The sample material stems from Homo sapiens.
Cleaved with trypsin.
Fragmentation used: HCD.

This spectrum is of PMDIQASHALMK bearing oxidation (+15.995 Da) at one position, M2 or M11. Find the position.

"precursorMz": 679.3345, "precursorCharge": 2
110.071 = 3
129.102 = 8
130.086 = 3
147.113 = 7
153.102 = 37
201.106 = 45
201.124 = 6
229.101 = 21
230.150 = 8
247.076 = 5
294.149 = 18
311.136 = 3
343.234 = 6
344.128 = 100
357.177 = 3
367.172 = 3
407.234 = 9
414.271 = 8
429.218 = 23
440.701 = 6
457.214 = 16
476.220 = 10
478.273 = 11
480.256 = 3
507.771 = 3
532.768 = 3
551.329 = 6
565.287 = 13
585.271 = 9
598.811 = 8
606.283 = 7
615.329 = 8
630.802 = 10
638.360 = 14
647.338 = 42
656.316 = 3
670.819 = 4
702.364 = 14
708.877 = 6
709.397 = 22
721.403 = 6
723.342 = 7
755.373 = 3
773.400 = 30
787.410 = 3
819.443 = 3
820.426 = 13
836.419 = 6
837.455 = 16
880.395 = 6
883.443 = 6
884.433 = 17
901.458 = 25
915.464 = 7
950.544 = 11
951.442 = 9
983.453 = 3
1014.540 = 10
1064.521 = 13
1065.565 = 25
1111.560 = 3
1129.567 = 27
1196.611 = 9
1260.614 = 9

For b3 at 344.128, y7 at 773.400 and y10 at 1129.567, M11 gives a match and placement on M2 gives none. Modified at M11: PMDIQASHALM(ox)K.

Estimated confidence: 0.99
Explained peaks:
344.128 → b3
201.106 → a2
647.338 → precursor-CH4SO++
773.400 → y7
1129.567 → y10
1065.565 → y10-CH4SO
901.458 → y8
429.218 → a4
709.397 → y7-CH4SO
229.101 → b2
294.149 → y2
884.433 → y8-NH3
837.455 → y8-CH4SO
457.214 → b4
638.360 → y6-CH4SO
702.364 → y6
1064.521 → b10
565.287 → y10++
950.544 → y9-CH4SO
478.273 → y4
630.802 → y11++
1014.540 → y9
476.220 → b9++
1260.614 → y11
407.234 → y3
951.442 → b9
585.271 → b5
1196.611 → y11-CH4SO
615.329 → y5
598.811 → y11-CH4SO++
414.271 → y4-CH4SO
129.102 → y1-H2O
230.150 → y2-CH4SO
606.283 → b11++
147.113 → y1
440.701 → b8++
883.443 → y8-H2O
343.234 → y3-CH4SO
880.395 → b8
551.329 → y5-CH4SO
247.076 → internal MD
670.819 → precursor-NH3++
656.316 → b6
110.071 → immonium H
507.771 → y9++
357.177 → internal DIQ
1111.560 → y10-H2O
532.768 → b10++
130.086 → y1-NH3
367.172 → internal ASHA